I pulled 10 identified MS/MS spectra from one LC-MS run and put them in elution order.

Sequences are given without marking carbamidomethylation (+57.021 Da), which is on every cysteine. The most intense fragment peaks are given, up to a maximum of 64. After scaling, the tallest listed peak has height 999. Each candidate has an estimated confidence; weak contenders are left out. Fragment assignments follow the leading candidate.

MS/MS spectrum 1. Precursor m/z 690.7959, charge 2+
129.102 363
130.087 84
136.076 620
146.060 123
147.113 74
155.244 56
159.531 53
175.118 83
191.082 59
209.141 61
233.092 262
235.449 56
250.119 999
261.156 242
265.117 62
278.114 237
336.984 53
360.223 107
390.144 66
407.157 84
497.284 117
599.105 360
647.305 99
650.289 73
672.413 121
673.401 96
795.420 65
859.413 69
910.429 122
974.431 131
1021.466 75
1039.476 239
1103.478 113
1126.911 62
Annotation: [(250.119, "a(2)"), (136.076, "immonium Y"), (129.102, "y(1)-H2O"), (261.156, "y(2)"), (1039.476, "y(9)-CH4SO"), (278.114, "b(2)"), (974.431, "y(8)"), (497.284, "y(4)"), (1103.478, "y(9)"), (360.223, "y(3)"), (407.157, "b(3)"), (130.087, "y(1)-NH3"), (147.113, "y(1)"), (859.413, "y(7)")]
Rank 1: NYEDSM(ox)QHVNK (0.99)
Protein match: inositol-polyphosphate 5-phosphatase (MEDL_15374, A0A8S3QWF1)

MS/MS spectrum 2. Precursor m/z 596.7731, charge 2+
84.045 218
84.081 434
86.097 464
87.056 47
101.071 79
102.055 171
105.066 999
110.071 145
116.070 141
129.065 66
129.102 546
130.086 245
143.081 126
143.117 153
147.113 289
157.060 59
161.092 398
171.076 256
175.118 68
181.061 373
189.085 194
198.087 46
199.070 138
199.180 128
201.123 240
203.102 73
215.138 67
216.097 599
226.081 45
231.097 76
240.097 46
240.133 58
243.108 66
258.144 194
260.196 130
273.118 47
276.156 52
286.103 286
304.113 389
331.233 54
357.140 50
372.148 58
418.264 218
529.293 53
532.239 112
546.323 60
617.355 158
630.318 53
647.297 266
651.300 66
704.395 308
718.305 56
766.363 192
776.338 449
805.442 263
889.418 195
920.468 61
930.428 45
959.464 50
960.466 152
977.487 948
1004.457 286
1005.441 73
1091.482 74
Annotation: [(129.102, "y(1)-H2O"), (86.097, "immonium L/I"), (776.338, "y(6)"), (84.081, "immonium K-NH3"), (161.092, "a(2)"), (304.113, "b(3)"), (147.113, "y(1)"), (1004.457, "y(8)"), (286.103, "b(3)-H2O"), (647.297, "y(5)"), (171.076, "b(2)-H2O"), (130.086, "y(1)-NH3"), (84.045, "immonium E-H2O"), (889.418, "y(7)"), (189.085, "b(2)"), (258.144, "y(2)-H2O"), (102.055, "immonium E"), (101.071, "immonium Q"), (1091.482, "y(9)"), (372.148, "internal-ENQ"), (276.156, "y(2)"), (87.056, "immonium N")]
Rank 1: TSDIENQEEK (0.99)
Protein match: Protein FAM114A2 (MEDL_60450, A0A8S3V165)

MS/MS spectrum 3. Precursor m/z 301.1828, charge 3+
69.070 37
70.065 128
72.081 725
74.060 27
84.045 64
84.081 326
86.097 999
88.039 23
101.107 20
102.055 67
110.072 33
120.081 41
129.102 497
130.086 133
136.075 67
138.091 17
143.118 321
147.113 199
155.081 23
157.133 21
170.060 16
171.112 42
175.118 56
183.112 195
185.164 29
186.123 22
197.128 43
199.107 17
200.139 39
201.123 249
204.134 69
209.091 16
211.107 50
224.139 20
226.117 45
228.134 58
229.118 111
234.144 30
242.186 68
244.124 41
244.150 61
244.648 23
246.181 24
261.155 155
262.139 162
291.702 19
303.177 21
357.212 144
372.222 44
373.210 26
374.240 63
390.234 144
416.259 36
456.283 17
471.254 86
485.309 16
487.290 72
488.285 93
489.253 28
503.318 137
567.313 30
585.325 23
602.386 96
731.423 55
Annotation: [(86.097, "immonium L/I"), (72.081, "immonium V"), (129.102, "y(1)-H2O"), (84.081, "immonium K-NH3"), (143.118, "a(2)"), (201.123, "internal-VE-CO"), (147.113, "y(1)"), (262.139, "y(2)"), (390.234, "y(3)"), (357.212, "y(6)-H2O++"), (503.318, "y(4)"), (130.086, "y(1)-NH3"), (229.118, "internal-VE"), (602.386, "y(5)"), (242.186, "internal-LK"), (102.055, "immonium E"), (84.045, "immonium E-H2O"), (731.423, "y(6)"), (211.107, "internal-VE-H2O"), (372.222, "y(3)-H2O"), (171.112, "b(2)"), (74.060, "y(1)++"), (373.210, "y(3)-NH3"), (88.039, "immonium D"), (101.107, "immonium K"), (456.283, "internal-VLKD"), (485.309, "y(4)-H2O")]
Rank 1: AVEVLKDK (0.99)
Protein match: Mitochondrial proton/calcium exchanger protein (MEDL_37658, A0A8S3T1Q3)

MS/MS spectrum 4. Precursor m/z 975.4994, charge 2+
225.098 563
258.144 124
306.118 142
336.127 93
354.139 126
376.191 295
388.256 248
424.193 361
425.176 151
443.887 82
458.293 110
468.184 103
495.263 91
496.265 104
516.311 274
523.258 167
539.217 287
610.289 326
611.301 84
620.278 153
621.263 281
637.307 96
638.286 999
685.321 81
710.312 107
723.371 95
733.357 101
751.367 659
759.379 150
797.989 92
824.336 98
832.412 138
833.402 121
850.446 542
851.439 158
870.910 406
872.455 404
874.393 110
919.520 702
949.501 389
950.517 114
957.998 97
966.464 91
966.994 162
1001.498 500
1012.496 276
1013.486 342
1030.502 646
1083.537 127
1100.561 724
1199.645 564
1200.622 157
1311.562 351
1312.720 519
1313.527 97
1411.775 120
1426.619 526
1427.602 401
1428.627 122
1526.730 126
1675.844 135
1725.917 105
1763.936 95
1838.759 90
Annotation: [(638.286, "b(6)"), (1100.561, "y(9)"), (751.367, "b(7)"), (1199.645, "y(10)"), (225.098, "b(2)"), (850.446, "b(8)"), (1312.720, "y(11)"), (1001.498, "y(8)"), (872.455, "y(7)"), (949.501, "b(9)"), (610.289, "a(6)"), (539.217, "b(5)"), (621.263, "b(6)-NH3"), (516.311, "y(4)"), (388.256, "y(3)"), (966.994, "prec-NH3++"), (620.278, "b(6)-H2O"), (425.176, "b(4)"), (1675.844, "b(15)"), (1083.537, "y(9)-NH3"), (354.139, "b(3)"), (258.144, "y(2)-NH3"), (833.402, "b(8)-NH3"), (1411.775, "y(12)"), (1725.917, "y(15)"), (733.357, "b(7)-H2O"), (723.371, "a(7)"), (336.127, "b(3)-H2O")]
Rank 1: HSEANVLVVENNQQLQK (0.90)
Protein match: long-chain-fatty-acid--CoA ligase (MEDL_51885, A0A8S3UBC2)

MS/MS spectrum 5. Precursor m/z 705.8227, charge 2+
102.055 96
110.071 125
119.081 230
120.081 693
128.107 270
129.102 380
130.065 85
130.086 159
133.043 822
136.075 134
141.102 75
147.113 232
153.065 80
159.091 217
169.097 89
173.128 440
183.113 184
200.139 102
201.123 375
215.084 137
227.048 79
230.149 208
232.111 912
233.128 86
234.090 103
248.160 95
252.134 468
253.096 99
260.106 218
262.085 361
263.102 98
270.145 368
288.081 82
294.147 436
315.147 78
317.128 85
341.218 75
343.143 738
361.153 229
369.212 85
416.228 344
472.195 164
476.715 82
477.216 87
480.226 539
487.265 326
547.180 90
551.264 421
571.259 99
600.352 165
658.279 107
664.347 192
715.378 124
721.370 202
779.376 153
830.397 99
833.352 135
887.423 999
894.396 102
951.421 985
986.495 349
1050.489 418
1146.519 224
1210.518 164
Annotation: [(887.423, "y(8)-CH4SO"), (951.421, "y(8)"), (133.043, "immonium C(cam)"), (343.143, "b(3)-H2O"), (480.226, "y(3)"), (173.128, "a(2)"), (294.147, "y(2)"), (551.264, "y(4)"), (1050.489, "y(9)"), (129.102, "y(1)-H2O"), (201.123, "b(2)"), (986.495, "y(9)-CH4SO"), (416.228, "y(3)-CH4SO"), (487.265, "y(4)-CH4SO"), (147.113, "y(1)"), (361.153, "b(3)"), (1146.519, "y(10)-CH4SO"), (159.091, "immonium W"), (230.149, "y(2)-CH4SO"), (664.347, "y(5)"), (183.113, "b(2)-H2O"), (600.352, "y(5)-CH4SO"), (1210.518, "y(10)"), (130.086, "y(1)-NH3"), (779.376, "y(6)"), (715.378, "y(6)-CH4SO"), (894.396, "y(7)"), (830.397, "y(7)-CH4SO"), (317.128, "internal-CVG"), (288.081, "internal-GDD")]
Rank 1: VTCVGDDIAWM(ox)K (0.99)
Protein match: phosphoenolpyruvate carboxykinase (GTP) (MEDL_62346, A0A8S3VAP4)

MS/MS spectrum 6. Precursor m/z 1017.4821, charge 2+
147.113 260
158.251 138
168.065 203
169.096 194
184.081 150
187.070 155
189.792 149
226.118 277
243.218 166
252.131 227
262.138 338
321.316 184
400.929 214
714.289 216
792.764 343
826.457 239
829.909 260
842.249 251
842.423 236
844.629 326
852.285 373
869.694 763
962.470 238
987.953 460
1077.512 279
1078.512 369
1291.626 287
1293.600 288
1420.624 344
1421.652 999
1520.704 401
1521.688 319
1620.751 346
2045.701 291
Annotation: [(1078.512, "y(10) iso1"), (1620.751, "y(15)"), (1420.624, "y(13)"), (262.138, "y(2)"), (1291.626, "y(12)"), (1077.512, "y(10)"), (226.118, "internal-GPA"), (147.113, "y(1)"), (962.470, "y(9)")]
Rank 1: STGPATVEDVDDSSNLAIDK (0.90)
Protein match: GIPC (MEDL_34627, A0A8S3ST22)

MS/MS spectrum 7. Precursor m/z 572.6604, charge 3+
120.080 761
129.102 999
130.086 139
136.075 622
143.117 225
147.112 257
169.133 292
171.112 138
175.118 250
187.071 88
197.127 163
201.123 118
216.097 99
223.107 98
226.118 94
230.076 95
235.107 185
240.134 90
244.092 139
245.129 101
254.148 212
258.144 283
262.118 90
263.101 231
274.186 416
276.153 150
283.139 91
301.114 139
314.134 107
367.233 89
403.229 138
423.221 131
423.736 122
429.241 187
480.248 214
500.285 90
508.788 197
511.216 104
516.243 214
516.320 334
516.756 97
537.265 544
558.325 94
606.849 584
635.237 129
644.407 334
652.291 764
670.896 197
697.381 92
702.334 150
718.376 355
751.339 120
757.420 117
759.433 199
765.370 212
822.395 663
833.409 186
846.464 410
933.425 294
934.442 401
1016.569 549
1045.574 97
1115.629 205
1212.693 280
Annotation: [(120.080, "immonium F"), (606.849, "y(11)++"), (1016.569, "y(9)"), (274.186, "y(2)"), (846.464, "y(7)"), (644.407, "y(5)"), (258.144, "internal-GLS"), (1212.693, "y(11)"), (175.118, "y(1)"), (263.101, "b(2)"), (254.148, "internal-PVG"), (1115.629, "y(10)"), (759.433, "y(6)"), (508.788, "y(9)++"), (670.896, "y(12)++"), (235.107, "a(2)"), (403.229, "y(3)"), (423.736, "y(7)++"), (757.420, "b(7)"), (558.325, "y(10)++"), (240.134, "internal-GLS-H2O"), (367.233, "internal-PVGL")]
Rank 1: FDIKPVGLSDKLEVR (0.99)
Protein match: Integrin beta (MEDL_31257, A0A8S3S6M3)

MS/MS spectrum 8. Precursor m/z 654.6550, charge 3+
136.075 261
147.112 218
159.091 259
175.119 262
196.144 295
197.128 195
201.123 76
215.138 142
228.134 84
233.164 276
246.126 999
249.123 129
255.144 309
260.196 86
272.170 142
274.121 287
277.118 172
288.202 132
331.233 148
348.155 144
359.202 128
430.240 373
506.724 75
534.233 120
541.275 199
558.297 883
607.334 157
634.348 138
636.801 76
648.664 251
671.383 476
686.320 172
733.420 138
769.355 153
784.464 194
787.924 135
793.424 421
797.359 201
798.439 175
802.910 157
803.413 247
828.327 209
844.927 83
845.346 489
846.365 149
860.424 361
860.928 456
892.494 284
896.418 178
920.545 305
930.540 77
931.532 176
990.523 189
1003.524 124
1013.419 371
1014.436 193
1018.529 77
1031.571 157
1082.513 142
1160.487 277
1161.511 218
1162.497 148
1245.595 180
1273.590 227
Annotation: [(246.126, "a(2)"), (845.346, "b(7)"), (793.424, "y(6)"), (274.121, "b(2)"), (892.494, "y(7)"), (159.091, "immonium W"), (147.112, "y(1)"), (828.327, "b(7)-NH3"), (331.233, "y(3)"), (348.155, "internal-FEA"), (1003.524, "y(8)-NH3"), (534.233, "internal-WFEA"), (260.196, "y(2)"), (844.927, "y(14)++")]
Rank 1: CLADRDNPQVWFEAIK (0.99)
Protein match: IPO5 (MEDL_68270, A0A8S3VRB9)

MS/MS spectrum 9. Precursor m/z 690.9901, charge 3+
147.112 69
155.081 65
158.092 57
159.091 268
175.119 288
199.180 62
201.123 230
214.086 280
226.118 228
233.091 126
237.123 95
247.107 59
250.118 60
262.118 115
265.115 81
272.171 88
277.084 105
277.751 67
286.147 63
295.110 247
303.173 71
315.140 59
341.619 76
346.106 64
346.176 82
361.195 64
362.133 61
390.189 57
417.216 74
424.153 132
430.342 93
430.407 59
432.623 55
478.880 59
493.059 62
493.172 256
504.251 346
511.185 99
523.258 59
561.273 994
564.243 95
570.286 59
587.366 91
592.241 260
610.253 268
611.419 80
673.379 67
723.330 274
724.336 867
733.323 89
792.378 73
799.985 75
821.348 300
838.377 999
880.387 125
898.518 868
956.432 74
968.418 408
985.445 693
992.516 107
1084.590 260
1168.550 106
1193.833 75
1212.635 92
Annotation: [(838.377, "y(7)"), (561.273, "y(5)"), (724.336, "y(6)"), (985.445, "y(8)"), (968.418, "y(8)-NH3"), (504.251, "y(4)"), (821.348, "y(7)-NH3"), (175.119, "y(1)"), (723.330, "b(6)"), (610.253, "b(5)"), (592.241, "b(5)-H2O"), (493.172, "b(4)-H2O"), (295.110, "b(2)"), (201.123, "internal-SL"), (424.153, "b(3)"), (262.118, "internal-FN"), (277.084, "internal-M(ox)E"), (511.185, "b(4)"), (417.216, "y(3)"), (303.173, "y(2)"), (286.147, "y(2)-NH3"), (158.092, "y(1)-NH3")]
Rank 1: FM(ox)ESVIYSLFNYGSNQR (0.99)
Protein match: Ras GTPase-activating-like protein IQGAP1,Ras GTPase-activating-like protein IQGAP3,Ras GTPase-activating-like protein IQGAP2 (MEDL_30399, A0A8S3S8P5)

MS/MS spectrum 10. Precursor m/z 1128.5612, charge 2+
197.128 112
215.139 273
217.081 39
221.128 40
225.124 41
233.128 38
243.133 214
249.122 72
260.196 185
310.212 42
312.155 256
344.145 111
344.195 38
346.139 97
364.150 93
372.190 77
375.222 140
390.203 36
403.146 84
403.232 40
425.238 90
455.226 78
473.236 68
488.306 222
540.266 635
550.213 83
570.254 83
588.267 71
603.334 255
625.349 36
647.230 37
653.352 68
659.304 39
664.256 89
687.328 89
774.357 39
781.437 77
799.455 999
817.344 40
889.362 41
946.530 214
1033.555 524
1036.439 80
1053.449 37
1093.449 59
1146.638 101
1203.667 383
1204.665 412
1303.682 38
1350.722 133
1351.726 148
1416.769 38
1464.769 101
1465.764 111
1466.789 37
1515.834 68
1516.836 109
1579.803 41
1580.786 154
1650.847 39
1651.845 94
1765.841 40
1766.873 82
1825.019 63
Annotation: [(799.455, "y(7)"), (540.266, "internal-PVDLD"), (1033.555, "y(9)"), (1204.665, "y(11) iso1"), (1203.667, "y(11)"), (215.139, "a(2)"), (312.155, "internal-PVD"), (603.334, "y(5)"), (488.306, "y(4)"), (243.133, "b(2)"), (946.530, "y(8)"), (260.196, "y(2)"), (1351.726, "y(12) iso1"), (375.222, "y(3)"), (1350.722, "y(12)"), (197.128, "internal-PV"), (344.145, "internal-DLD"), (1465.764, "y(13) iso1"), (1146.638, "y(10)"), (1464.769, "y(13)"), (346.139, "internal-FTD-H2O"), (364.150, "internal-FTD"), (425.238, "internal-PVDL"), (403.146, "internal-TDAD"), (1036.439, "b(9)-NH3"), (372.190, "b(3)-H2O"), (781.437, "y(7)-H2O"), (249.122, "internal-FT"), (588.267, "b(5)-H2O"), (653.352, "internal-PVDLDI"), (473.236, "b(4)-H2O"), (1093.449, "b(10)-NH3"), (889.362, "b(8)-NH3"), (1579.803, "y(14)"), (225.124, "b(2)-H2O"), (221.128, "internal-FT-CO"), (1765.841, "y(16)"), (217.081, "internal-TD"), (1650.847, "y(15)"), (659.304, "b(6)-H2O"), (344.195, "internal-FPV"), (1053.449, "b(9)"), (390.203, "b(3)")]
Rank 1: ELFTDADNFGISFPVDLDIK (0.99)
Protein match: Phospholipid scramblase (MEDL_49579, A0A8S3U0V9)

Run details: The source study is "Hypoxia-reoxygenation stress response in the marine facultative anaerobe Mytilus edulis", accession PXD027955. Sample source (organism): Mytilus edulis. Recorded for this sample: material: digestive gland mitochondria; extract: phosphoprotein enrichment; treatment: normoxic control. Cleavage enzyme: trypsin. MS instrument: Q Exactive.